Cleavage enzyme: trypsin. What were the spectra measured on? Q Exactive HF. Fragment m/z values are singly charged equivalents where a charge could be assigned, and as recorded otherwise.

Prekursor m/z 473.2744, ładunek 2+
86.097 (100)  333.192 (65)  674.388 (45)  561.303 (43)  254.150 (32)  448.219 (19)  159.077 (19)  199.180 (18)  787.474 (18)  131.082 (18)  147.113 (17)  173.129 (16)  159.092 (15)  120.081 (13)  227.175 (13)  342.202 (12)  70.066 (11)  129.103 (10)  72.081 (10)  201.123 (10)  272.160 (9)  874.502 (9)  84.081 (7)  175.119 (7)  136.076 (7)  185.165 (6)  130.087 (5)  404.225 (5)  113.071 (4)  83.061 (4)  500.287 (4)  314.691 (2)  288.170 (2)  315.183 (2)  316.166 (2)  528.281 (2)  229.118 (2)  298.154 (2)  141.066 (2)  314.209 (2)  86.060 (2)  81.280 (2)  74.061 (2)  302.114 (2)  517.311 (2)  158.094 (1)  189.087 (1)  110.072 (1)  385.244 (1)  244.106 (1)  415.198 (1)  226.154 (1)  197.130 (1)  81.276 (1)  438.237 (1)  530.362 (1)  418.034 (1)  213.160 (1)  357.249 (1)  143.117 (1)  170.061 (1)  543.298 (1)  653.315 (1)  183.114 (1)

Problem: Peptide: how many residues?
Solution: Residues: 8.

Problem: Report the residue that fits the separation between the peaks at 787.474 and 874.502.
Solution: The match is serine (S): gap 87.028, residue mass 87.032.

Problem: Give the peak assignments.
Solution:
m/z 147.113: y1
m/z 333.192: y2
m/z 448.219: y3
m/z 561.303: y4
m/z 674.388: y5
m/z 787.474: y6
m/z 874.502: y7
m/z 159.077: b2
m/z 272.160: b3
m/z 385.244: b4
m/z 129.103: y1-H2O
m/z 130.087: y1-NH3
m/z 315.183: y2-H2O
m/z 316.166: y2-NH3
m/z 543.298: y4-H2O
m/z 141.066: b2-H2O
m/z 254.150: b3-H2O
m/z 131.082: a2
m/z 357.249: a4
m/z 173.129: internal SL-CO
m/z 183.114: internal SL-H2O
m/z 199.180: internal LL-CO
m/z 201.123: internal SL
m/z 227.175: internal LL
m/z 229.118: internal LD
m/z 302.114: internal DW
m/z 314.209: internal SLL
m/z 342.202: internal LLD
m/z 415.198: internal LDW
m/z 528.281: internal LLDW
m/z 84.081: imm(K-NH3)
m/z 86.097: imm(L/I)
m/z 159.092: imm(W)

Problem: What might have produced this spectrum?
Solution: ASLLLDWK, probability 0.99

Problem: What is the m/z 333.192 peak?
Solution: Peak at m/z 333.192, assigned y2: the last 2 residues (WK), charge 1+.

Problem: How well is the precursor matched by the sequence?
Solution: Calculation gives m/z 473.2738, hence an error of +1.2 ppm.